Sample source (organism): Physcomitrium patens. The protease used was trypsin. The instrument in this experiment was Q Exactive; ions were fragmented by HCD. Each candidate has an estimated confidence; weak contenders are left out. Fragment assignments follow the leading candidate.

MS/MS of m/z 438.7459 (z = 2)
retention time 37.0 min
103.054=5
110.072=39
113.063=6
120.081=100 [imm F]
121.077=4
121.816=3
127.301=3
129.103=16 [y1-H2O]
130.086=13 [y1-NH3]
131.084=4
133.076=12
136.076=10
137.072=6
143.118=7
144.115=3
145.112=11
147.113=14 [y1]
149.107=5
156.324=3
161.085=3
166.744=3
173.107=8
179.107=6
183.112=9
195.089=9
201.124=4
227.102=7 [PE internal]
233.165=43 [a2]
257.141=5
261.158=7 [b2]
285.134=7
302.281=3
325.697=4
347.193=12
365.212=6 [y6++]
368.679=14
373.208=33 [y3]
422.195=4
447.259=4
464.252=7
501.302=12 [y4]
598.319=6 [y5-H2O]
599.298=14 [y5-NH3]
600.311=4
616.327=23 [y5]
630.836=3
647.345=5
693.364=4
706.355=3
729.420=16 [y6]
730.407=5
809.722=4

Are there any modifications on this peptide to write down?
Modifications to report: none.

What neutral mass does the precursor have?
First m/z − 1.00728, then × 2: 875.477 Da.

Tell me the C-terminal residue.
Lysine, symbol K.

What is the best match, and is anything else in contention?
FLDKPEK (confident)

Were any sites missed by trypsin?
None were missed.